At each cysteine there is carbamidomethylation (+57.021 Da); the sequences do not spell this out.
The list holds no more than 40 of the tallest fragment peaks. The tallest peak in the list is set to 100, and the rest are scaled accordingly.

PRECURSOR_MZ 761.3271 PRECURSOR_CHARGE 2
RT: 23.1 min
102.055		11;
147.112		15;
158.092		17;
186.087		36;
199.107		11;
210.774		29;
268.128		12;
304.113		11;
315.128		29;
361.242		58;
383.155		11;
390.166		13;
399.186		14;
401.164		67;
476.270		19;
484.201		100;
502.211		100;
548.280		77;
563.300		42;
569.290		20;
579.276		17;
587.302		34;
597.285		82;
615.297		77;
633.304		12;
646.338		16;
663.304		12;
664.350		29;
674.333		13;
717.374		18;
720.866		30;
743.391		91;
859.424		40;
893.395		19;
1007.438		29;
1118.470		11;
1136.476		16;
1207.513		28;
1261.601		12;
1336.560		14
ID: NAEAENTEDPEFR (99%)
Elemental formula: C62H92N18O27; Theoretical neutral mass: 1520.6379 Da; Precursor error: +1.1 ppm; Backbone bonds with an ion: 7 of 12; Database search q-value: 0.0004; From protein: Vinculin (LOC116293823, A0A6P8HPZ5); Peptide ends: one end was not made by the enzyme
Peak identities: 102.055 (immonium E); 158.092 (a2); 186.087 (b2); 315.128 (b3); 401.164 (int AEAE); 548.280 (y4); 663.304 (y5); 893.395 (y7); 1007.438 (y8); 1118.470 (y9-H2O); 1136.476 (y9); 1207.513 (y10); 1336.560 (y11)

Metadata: Origin (species): Actinia fragacea. Sample conditions: extract: SDT buffer protein extract, trypsin digest. Enzyme: trypsin. The instrument in this experiment was Q Exactive HF.